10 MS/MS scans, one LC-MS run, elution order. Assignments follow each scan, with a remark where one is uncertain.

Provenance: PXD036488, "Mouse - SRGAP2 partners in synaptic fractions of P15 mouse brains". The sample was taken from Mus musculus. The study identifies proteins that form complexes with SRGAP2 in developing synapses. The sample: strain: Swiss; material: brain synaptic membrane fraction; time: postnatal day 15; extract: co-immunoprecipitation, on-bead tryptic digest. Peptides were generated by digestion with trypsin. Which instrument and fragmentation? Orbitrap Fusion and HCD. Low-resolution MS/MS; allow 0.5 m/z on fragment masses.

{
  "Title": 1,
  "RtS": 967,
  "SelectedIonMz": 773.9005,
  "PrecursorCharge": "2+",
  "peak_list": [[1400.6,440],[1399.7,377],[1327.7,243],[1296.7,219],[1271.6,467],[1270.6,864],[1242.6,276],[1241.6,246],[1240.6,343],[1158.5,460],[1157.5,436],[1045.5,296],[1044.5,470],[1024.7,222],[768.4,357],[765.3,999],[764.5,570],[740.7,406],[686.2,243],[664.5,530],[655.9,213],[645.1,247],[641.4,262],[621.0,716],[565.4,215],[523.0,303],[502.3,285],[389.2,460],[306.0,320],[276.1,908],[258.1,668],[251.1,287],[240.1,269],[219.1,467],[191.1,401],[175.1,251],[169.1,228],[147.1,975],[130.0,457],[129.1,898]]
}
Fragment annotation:
147.1 y(1) +K
276.1 y(2) +E
389.2 y(3) +L
502.3 y(4) +L
1044.5 y(8)
1240.6 y(10) +PV
621.0 y(10)++
1327.7 y(11) +S
664.5 y(11)++
219.1 b(2) +SM
306.0 b(3) +S
1157.5 b(10)
1270.6 b(11) +L
1399.7 b(12) +E
129.1 y(1)-H2O
258.1 y(2)-H2O
191.1 a(2)
1242.6 a(11)
523.0 y(8)++ or b(9)++
764.5 p-H2O++
765.3 p-NH3++
1045.5 y(8) 13C
1241.6 y(10) 13C
1271.6 b(11) 13C
Peptide call: SMSPVERQELLEK isolated at M+1
Conf.: 0.99

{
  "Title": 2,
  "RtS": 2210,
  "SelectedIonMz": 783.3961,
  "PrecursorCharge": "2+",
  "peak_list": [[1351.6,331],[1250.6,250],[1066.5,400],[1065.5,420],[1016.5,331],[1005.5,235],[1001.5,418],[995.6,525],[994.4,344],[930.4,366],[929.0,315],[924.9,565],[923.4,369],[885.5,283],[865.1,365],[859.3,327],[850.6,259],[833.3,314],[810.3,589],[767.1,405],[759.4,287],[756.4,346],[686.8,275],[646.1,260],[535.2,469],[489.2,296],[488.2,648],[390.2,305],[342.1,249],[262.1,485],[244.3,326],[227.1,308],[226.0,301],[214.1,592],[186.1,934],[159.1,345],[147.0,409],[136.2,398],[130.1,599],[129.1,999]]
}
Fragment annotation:
147.0 y(1) +K
535.2 y(5)
810.3 y(7) +FQ
923.4 y(8) +L
994.4 y(9) +A
1065.5 y(10) +A
1250.6 y(12) +GQ
1351.6 y(13) +T
214.1 b(2) +NV
129.1 y(1)-H2O
885.5 b(9)-NH3
186.1 a(2)
Peptide call: NVTGQAALFQGPSM[Oxidation]K isolated at M+1
Conf.: 0.99

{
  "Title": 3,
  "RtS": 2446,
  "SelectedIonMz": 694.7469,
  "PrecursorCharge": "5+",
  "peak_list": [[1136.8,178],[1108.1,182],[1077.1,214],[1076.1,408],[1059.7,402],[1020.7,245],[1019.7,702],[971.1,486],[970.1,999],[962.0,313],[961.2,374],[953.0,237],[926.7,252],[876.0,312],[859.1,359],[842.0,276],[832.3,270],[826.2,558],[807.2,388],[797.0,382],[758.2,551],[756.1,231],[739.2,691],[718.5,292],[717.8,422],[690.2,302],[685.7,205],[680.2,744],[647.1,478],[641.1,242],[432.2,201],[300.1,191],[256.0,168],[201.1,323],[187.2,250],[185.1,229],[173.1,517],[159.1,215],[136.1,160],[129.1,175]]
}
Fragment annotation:
432.2 y(4)
797.0 y(14)++
876.0 y(16)++ +GT
926.7 y(17)++ +T
970.1 y(18)++ +S
647.1 y(18)+++
1019.7 y(19)++ +V
680.2 y(19)+++
1076.1 y(20)++ +L
717.8 y(20)+++
842.0 y(24)+++
832.3 b(9)
1108.1 b(33)+++
129.1 y(1)-H2O
185.1 b(2)-NH3
Peptide call: NSQSGVDSGIGESVLVSTGTHTVNSDRLHTPSTK isolated at M+2
Conf.: 0.90

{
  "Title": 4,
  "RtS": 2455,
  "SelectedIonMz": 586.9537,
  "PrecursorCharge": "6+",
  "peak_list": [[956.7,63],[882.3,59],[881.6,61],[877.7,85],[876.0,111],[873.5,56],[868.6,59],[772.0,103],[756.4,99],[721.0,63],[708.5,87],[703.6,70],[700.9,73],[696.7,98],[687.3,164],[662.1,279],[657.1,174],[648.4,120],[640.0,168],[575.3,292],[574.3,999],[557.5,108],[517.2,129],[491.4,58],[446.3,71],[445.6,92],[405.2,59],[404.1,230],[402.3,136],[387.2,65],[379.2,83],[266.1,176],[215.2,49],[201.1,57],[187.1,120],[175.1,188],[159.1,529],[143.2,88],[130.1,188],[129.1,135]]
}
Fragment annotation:
175.1 y(1) +R
404.1 y(3) +ND
517.2 y(4) +L
574.3 y(5) +G
687.3 y(6) +I
129.1 b(2) +AG
266.1 b(3) +H
379.2 b(4) +L
402.3 b(8)++
445.6 b(9)++ +S
772.0 b(21)+++
387.2 y(3)-NH3
648.4 b(7)-H2O
159.1 immonium W
405.2 y(3) 13C
575.3 y(5) 13C
Peptide call: AGHLTSVHSPEEHKFINSFGHENSWIGLNDR isolated at M+1
Conf.: 0.85

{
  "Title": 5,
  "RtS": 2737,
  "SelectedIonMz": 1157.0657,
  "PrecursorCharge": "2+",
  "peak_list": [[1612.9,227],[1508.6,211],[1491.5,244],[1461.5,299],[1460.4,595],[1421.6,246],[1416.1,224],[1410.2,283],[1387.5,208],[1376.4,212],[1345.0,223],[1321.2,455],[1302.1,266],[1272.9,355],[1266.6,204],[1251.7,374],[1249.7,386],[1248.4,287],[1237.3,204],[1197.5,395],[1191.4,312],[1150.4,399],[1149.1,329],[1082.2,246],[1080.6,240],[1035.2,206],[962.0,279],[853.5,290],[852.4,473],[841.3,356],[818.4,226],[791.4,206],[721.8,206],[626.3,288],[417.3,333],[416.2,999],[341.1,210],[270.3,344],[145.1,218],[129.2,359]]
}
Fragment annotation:
416.2 y(4)
626.3 y(6) +PL
852.4 y(8) +PE
145.1 b(2) +GS
791.4 b(8)
1035.2 b(10) +ED
1191.4 b(11) +R
1248.4 b(12) +G
129.2 y(1)-H2O
417.3 y(4) 13C
853.5 y(8) 13C
Peptide call: GSSEESVDEDRGLVPEPLPTAK isolated at M+1
Conf.: 0.85

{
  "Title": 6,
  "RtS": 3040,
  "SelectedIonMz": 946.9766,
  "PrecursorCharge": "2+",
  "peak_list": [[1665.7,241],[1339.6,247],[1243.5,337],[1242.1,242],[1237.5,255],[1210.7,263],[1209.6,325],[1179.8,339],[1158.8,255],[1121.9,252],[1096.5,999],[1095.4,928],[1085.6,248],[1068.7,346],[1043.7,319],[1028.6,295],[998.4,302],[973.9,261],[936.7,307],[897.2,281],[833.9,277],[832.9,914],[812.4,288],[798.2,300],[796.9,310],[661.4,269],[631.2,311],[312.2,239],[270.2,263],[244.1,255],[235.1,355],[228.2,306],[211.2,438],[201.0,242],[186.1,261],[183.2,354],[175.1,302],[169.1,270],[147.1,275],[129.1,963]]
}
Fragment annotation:
175.1 y(1) +R
812.4 y(6)
998.4 y(7) +W
1095.4 y(8) +P
1209.6 y(9) +N
832.9 y(14)++
897.2 y(15)++ +K
228.2 b(2) +VK
211.2 b(2)-NH3
1210.7 y(9) 13C
Peptide call: VKPASAENPWLTEYMR isolated at M+1
Conf.: 0.85

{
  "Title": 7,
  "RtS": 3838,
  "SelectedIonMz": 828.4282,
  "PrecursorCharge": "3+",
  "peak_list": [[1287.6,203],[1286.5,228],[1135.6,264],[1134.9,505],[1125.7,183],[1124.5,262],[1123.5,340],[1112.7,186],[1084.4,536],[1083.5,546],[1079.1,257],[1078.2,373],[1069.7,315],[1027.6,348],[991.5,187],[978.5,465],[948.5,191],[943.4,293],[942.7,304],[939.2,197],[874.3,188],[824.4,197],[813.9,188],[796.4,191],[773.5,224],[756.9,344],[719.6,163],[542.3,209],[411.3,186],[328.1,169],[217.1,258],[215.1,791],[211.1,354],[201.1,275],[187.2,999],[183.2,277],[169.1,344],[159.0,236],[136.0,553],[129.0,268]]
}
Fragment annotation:
1083.5 y(9)
542.3 y(9)++
824.4 y(14)++
874.3 y(15)++ +T
942.7 y(16)++ +H
978.5 y(17)++ +A
1027.6 y(18)++ +V
1078.2 y(19)++ +T
719.6 y(19)+++
1134.9 y(20)++ +I
215.1 b(2) +TL
328.1 b(3) +I
1112.7 b(20)++
129.0 y(1)-H2O
1069.7 y(19)-H2O++
411.3 b(4)-H2O
187.2 a(2) or y(3)++
991.5 b(18)++ or b(10)-H2O
136.0 immonium Y
159.0 immonium W
Peptide call: TLITVAHTDGN[Deamidated]YLGNSWHEILK
Conf.: 0.45
Alternatives: TLITVAHTDGNYLGNSWHEILK isolated at M+1 (0.30); TLITVAHTDGNYLGN[Deamidated]SWHEILK (0.05)

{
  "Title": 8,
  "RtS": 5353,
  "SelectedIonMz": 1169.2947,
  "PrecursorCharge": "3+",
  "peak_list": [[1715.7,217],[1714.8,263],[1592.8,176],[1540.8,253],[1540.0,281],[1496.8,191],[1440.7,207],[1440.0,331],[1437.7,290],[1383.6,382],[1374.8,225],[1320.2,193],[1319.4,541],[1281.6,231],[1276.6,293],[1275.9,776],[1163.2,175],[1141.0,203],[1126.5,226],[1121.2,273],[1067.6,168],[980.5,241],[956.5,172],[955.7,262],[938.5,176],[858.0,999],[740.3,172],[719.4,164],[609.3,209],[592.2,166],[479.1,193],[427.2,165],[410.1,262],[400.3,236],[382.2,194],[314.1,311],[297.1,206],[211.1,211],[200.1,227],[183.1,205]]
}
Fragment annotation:
400.3 y(3) +PRK
980.5 y(9)
1067.6 y(10) +S
1714.8 y(16)
858.0 y(16)++
1121.2 y(22)++
1275.9 y(25)++ +PLV
1319.4 y(26)++ +S
1383.6 y(27)++ +Q
1440.0 y(28)++ +L
1540.0 y(30)++ +SL
1126.5 y(33)+++ +ANI
200.1 b(2) +QA
314.1 b(3) +N
427.2 b(4) +I
740.3 b(7) +SLL
382.2 y(3)-H2O
183.1 b(2)-NH3
297.1 b(3)-NH3
410.1 b(4)-NH3
609.3 b(6)-H2O
938.5 b(9)-NH3
1374.8 b(14)-H2O
1592.8 b(32)-H2O++
1163.2 p-H2O+++
1715.7 y(16) 13C
Peptide call: QANISLLQSPLVGATTPVPGQSMFSPANIGQPRK isolated at M+1
Conf.: 0.85

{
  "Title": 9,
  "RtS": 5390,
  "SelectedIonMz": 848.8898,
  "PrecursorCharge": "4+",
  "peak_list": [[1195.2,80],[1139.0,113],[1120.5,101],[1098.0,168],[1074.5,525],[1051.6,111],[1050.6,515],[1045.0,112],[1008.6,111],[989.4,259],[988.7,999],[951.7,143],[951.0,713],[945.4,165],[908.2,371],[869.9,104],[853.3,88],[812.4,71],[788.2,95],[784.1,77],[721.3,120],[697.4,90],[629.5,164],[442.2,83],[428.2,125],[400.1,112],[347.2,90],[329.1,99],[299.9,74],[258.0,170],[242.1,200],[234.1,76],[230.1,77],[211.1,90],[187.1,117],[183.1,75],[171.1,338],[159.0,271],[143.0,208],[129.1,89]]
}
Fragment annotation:
234.1 y(2) +SK
347.2 y(3) +L
1120.5 y(10)
629.5 y(11)++ +H
721.3 y(13)++ +LA
1008.6 y(18)++
908.2 y(24)+++
951.0 y(25)+++ +Q
988.7 y(26)+++ +L
1050.6 y(27)+++ +W
1074.5 y(28)+++ +A
1098.0 y(29)+++ +A
171.1 b(2) +VA
242.1 b(3) +A
428.2 b(4) +W
129.1 y(1)-H2O
329.1 y(3)-H2O
143.0 a(2)
853.3 b(15)++ or b(8)-H2O
869.9 y(23)+++ or y(16)-H2O++
159.0 immonium W
Peptide call: VAAWLQDSEEMDRCAEDLAHCQSNLVELSK isolated at M+2
Conf.: 0.80
Alternatives: VAAWLQ[Deamidated]DSEEMDRCAEDLAHCQSNLVELSK isolated at M+1 (0.05)

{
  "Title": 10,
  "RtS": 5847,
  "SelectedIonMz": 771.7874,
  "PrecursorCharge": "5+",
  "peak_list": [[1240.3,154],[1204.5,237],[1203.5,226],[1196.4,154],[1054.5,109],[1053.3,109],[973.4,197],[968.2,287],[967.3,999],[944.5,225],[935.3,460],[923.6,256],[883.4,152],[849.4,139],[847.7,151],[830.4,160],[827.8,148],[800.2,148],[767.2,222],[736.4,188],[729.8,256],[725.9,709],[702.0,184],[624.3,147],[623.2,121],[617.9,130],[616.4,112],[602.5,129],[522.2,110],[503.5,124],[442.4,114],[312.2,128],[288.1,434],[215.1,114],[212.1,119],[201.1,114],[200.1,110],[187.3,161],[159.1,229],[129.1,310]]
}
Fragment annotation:
288.1 y(2) +LR
503.5 y(4) +SK
1203.5 y(10)
602.5 y(10)++
702.0 y(12)++ +AK
830.4 y(14)++ +KE
923.6 y(15)++ +W
1196.4 y(20)++
935.3 y(24)+++
967.3 y(25)+++ +P
522.2 b(4)
623.2 b(5) +T
312.2 b(5)++
736.4 b(6) +I
883.4 b(7) +F
442.4 b(7)++
973.4 y(8)-H2O or y(16)++
159.1 immonium W
Peptide call: FM[Oxidation]VQTIFAPPNISDMEAVWKEAKPDELMDSKLR isolated at M+2
Conf.: 0.85